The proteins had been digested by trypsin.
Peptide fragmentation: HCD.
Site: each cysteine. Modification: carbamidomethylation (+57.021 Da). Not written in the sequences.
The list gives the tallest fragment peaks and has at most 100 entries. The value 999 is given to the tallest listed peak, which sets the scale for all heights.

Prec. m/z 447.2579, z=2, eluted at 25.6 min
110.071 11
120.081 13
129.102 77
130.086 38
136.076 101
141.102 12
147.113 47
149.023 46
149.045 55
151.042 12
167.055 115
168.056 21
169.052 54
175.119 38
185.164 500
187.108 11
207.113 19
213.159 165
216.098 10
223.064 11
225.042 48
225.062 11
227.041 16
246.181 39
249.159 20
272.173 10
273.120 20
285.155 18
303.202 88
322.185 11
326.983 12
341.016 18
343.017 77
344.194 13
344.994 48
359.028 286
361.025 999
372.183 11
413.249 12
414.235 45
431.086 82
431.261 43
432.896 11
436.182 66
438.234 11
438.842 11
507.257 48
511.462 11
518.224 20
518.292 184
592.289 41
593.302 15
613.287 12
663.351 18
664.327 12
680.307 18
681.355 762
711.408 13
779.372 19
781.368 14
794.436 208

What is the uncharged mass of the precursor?
The value is 892.501 Da, the product of (m/z − 1.00728) and 2.

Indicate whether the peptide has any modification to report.
No, there is none to report.

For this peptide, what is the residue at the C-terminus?
It is lysine (K).

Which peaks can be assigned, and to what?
{"y1": 147.113, "y2": 246.181, "y3": 303.202, "y4": 431.261, "y5": 518.292, "y6": 681.355, "y7": 794.436, "b2": 213.159, "y1-H2O": 129.102, "y1-NH3": 130.086, "y4-H2O": 413.249, "y4-NH3": 414.235, "y6-H2O": 663.351, "y6-NH3": 664.327, "a2": 185.164, "internal SQ": 216.098, "internal SQG": 273.120, "internal QGV": 285.155, "internal YSQG": 436.182, "imm Y": 136.076}

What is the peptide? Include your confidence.
  VLYSQGVK [almost certain, 99%]

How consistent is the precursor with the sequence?
The theoretical value, m/z 447.2582, yields a relative error of -0.6 ppm.

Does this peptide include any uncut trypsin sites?
None.

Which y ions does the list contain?
y1, y2, y3, y4, y5, y6 and y7.

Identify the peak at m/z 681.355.
mz=681.355; ion=y6; description=the last 6 residues (YSQGVK), charge 1+